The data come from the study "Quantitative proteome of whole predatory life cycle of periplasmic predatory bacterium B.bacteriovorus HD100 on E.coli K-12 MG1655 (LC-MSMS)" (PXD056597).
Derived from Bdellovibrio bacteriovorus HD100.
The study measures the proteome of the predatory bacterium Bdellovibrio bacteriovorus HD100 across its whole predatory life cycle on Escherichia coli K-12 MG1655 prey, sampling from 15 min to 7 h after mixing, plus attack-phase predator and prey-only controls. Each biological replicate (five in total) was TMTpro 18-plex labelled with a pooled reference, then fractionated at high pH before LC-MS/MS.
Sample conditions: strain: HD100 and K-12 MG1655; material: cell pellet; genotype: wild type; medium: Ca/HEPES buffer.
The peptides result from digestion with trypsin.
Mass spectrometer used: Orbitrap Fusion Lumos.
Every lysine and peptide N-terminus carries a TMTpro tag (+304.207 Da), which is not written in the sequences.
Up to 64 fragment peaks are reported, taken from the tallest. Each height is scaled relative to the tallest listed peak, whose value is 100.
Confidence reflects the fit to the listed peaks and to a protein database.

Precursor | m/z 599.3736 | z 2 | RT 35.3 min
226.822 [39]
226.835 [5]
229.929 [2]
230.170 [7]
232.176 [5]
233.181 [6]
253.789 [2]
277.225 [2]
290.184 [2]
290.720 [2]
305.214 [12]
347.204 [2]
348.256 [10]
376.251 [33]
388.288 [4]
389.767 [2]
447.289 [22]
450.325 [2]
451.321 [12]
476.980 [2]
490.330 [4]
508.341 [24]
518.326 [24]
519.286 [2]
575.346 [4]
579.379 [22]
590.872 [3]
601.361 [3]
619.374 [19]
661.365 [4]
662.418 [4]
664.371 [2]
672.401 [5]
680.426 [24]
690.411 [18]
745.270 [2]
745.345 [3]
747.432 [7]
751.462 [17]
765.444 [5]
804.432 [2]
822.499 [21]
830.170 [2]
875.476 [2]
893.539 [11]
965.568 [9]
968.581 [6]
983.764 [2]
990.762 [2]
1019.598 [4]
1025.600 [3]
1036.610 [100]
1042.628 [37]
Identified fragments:
451.321 y1 +K
508.341 y2 +G
579.379 y3 +A
680.426 y4 +T
751.462 y5 +A
822.499 y6 +A
376.251 b1 +A
447.289 b2 +A
518.326 b3 +A
619.374 b4 +T
690.411 b5 +A
747.432 b6 +G
662.418 y4-H2O
601.361 b4-H2O
672.401 b5-H2O
348.256 a1
490.330 a3
305.214 whole tag
Candidates: {"AAATAGK": "secure, 99%"}
Modified residues: only the fixed ones
Elemental formula: C40[13C]14H94N10[15N]4O15
Monoisotopic mass: 1196.7374 Da
Organism: Bdellovibrio bacteriovorus
Precursor neutral mass: 1196.733 Da
Stretches of unproven order: none